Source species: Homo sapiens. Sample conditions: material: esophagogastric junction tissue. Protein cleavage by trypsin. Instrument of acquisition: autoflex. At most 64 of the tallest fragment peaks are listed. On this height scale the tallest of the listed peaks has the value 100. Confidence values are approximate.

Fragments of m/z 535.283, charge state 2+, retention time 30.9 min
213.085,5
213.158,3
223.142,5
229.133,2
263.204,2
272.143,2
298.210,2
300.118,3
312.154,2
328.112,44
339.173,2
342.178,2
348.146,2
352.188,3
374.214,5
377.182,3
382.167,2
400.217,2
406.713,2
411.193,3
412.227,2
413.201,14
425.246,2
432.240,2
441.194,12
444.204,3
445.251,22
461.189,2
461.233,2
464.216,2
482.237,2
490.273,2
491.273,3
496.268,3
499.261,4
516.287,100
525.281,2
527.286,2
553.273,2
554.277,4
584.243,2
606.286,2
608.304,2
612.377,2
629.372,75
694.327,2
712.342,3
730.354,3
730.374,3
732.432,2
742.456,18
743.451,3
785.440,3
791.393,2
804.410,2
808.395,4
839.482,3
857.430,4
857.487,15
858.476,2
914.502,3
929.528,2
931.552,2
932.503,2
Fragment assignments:
m/z 374.21: y3
m/z 445.25: y4
m/z 516.29: y5
m/z 629.37: y6
m/z 742.46: y7
m/z 857.49: y8
m/z 914.50: y9
m/z 213.09: b2
m/z 328.11: b3
m/z 441.19: b4
m/z 554.28: b5
m/z 229.13: y2-NH3
m/z 499.26: y5-NH3
m/z 839.48: y8-H2O
m/z 300.12: a3
m/z 413.20: a4
m/z 298.21: int. LIA
m/z 342.18: int. AAQA
ID: [Delta:H(2)C(2)]-EGDLIAAQAR (90%)
PTMs: an acetaldehyde adduct on the N-terminus
Intensity explained: 75%
Protein: Prelamin-A/C (LMNA, P02545)
Location: 124-133
Organism: Homo sapiens